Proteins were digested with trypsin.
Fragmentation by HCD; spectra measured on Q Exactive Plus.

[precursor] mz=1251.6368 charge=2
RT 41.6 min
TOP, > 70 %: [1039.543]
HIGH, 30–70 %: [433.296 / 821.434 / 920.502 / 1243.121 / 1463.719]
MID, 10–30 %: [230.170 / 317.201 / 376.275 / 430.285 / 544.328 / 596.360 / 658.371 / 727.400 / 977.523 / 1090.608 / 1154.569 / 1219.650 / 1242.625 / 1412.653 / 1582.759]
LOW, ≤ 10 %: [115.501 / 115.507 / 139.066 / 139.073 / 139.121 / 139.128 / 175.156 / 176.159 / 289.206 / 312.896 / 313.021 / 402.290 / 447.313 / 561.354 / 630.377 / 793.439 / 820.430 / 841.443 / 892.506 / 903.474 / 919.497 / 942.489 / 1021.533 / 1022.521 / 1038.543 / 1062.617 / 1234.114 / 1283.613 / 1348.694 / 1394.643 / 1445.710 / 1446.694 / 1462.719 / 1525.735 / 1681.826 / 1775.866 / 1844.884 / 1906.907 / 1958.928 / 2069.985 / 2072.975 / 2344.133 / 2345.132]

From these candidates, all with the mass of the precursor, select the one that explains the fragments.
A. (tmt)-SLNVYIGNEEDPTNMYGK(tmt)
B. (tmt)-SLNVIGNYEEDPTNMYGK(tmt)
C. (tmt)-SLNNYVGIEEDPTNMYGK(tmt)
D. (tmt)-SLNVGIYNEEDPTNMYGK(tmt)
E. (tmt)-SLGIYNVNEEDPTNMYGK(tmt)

C, which is (tmt)-SLNNYVGIEEDPTNMYGK(tmt). A count of matched b and y ions gives 22 for A, 22 for B, 29 for C, 22 for D and 20 for E.

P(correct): 99%
Fragment matches:
m/z 376.28: y1 +K(tmt)
m/z 433.30: y2 +G
m/z 596.36: y3 +Y
m/z 727.40: y4 +M
m/z 841.44: y5 +N
m/z 942.49: y6 +T
m/z 1039.54: y7 +P
m/z 1154.57: y8 +D
m/z 1283.61: y9 +E
m/z 1412.65: y10 +E
m/z 1525.74: y11 +I
m/z 1582.76: y12 +G
m/z 1681.83: y13 +V
m/z 1844.88: y14 +Y
m/z 1958.93: y15 +N
m/z 2072.98: y16 +N
m/z 317.20: b1 +(tmt)-S
m/z 430.29: b2 +L
m/z 544.33: b3 +N
m/z 658.37: b4 +N
m/z 821.43: b5 +Y
m/z 920.50: b6 +V
m/z 977.52: b7 +G
m/z 1090.61: b8 +I
m/z 1219.65: b9 +E
m/z 1348.69: b10 +E
m/z 1463.72: b11 +D
m/z 1775.87: b14 +PTN
m/z 1906.91: b15 +M
m/z 1021.53: y7-H2O
m/z 1022.52: y7-NH3
m/z 1394.64: y10-H2O
m/z 903.47: b6-NH3
m/z 1445.71: b11-H2O
m/z 1446.69: b11-NH3
m/z 289.21: a1
m/z 402.29: a2
m/z 630.38: a4
m/z 793.44: a5
m/z 892.51: a6
m/z 1062.62: a8
m/z 1242.63: precursor-H2O^2+
m/z 1243.12: precursor-NH3^2+
m/z 230.17: cleaved tag